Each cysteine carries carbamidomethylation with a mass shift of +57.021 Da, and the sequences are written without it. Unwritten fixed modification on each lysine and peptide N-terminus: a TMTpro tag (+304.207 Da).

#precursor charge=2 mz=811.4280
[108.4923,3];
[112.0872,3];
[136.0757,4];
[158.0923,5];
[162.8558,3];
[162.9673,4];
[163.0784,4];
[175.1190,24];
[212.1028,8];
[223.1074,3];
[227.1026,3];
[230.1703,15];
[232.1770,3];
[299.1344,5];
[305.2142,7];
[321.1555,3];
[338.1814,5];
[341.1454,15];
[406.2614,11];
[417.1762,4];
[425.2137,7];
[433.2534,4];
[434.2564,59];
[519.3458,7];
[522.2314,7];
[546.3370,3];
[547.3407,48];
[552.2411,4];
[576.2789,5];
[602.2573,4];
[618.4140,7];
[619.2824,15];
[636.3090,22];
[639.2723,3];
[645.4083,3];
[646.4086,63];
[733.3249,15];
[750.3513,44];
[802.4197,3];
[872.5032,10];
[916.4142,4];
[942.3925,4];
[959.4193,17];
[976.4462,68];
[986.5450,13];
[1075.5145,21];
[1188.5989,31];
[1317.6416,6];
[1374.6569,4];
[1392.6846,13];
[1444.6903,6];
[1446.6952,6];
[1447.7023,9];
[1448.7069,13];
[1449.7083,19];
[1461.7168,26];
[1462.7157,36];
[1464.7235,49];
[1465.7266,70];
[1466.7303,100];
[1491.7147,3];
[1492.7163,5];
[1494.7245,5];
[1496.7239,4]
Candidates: {"EIVPENPNSYR": 0.99}
Formula: C65[13C]7H113N17[15N]2O23 | Monoisotopic mass: 1620.8432 Da | Precursor error: -1.1 ppm | Intensity explained: 56% | Measured neutral mass: 1620.841 Da | Residues the ladder does not order: P4-E5, P7-N8
Peak assignments:
175.1190: y1
338.1814: y2
425.2137: y3
636.3090: y5
750.3513: y6
976.4462: y8
1075.5145: y9
1188.5989: y10
434.2564: b1
547.3407: b2
646.4086: b3
872.5032: b5
986.5450: b6
158.0923: y1-NH3
321.1555: y2-NH3
522.2314: y4-NH3
619.2824: y5-NH3
733.3249: y6-NH3
959.4193: y8-NH3
406.2614: a1
519.3458: a2
618.4140: a3
802.4197: precursor-H2O++
212.1028: internal-NP
227.1026: internal-PE
299.1344: internal-PNS
341.1454: internal-PEN
552.2411: internal-PENPN
639.2723: internal-PENPNS
112.0872: imm. R-NH3
136.0757: imm. Y
305.2142: tag ion

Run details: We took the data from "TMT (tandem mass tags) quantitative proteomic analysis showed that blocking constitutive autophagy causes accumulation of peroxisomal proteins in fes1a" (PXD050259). Origin (species): Arabidopsis thaliana. Conditions of this sample: material: seedlings; medium: MS solid medium. Proteins were proteolysed with trypsin. The measurements used Q Exactive HF as the mass spectrometer and HCD for fragmentation.